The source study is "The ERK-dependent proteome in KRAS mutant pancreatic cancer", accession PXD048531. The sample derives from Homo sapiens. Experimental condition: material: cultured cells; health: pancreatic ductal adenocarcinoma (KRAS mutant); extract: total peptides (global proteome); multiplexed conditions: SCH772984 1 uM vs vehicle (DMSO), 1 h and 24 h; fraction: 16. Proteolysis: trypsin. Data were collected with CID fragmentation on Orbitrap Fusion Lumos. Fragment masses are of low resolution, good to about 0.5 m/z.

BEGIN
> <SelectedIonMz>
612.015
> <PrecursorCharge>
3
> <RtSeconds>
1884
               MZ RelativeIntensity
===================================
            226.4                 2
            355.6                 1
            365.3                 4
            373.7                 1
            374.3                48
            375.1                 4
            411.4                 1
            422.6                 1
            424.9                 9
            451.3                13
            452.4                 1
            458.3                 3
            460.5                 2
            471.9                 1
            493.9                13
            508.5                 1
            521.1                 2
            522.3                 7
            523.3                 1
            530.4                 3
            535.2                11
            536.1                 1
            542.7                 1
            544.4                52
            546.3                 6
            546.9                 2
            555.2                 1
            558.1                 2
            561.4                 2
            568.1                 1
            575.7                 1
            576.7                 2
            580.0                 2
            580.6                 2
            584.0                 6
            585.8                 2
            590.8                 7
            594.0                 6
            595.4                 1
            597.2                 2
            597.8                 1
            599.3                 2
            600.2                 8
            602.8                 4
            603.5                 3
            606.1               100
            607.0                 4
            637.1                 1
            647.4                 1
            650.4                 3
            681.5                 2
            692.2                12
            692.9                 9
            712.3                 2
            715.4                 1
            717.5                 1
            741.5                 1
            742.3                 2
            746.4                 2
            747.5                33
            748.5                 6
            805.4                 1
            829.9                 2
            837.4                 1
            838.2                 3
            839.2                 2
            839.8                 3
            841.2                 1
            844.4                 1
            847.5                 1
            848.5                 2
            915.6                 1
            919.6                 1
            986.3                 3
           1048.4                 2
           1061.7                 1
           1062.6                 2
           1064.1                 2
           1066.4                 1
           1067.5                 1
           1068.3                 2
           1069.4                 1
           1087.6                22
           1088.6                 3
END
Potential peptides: {"(tmtpro)-QQPGEAATPQAK(tmtpro)": 0.99}
PTMs: a TMTpro tag on the N-terminus and a TMTpro tag on K12 | Calculated monoisotopic mass: 1833.0242 Da | Cleavages seen: 6 of 11 | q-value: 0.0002 | From protein: Rab-interacting lysosomal protein (RILP, Q96NA2) | Residues: 180-191 | Species: Homo sapiens | Residues the ladder does not order: Q1-A6
Peak annotations:
374.3	y4++
424.9	y5++
451.3	y1
452.4	y1 iso1
458.3	b6++
493.9	b7++
522.3	y2
523.3	y2 iso1
535.2	b8-H2O++
544.4	b8++
584.0	b9-H2O++
606.1	prec-H2O+++
650.4	y3
692.2	b11++
747.5	y4
748.5	y4 iso1
1087.6	b8
1088.6	b8 iso1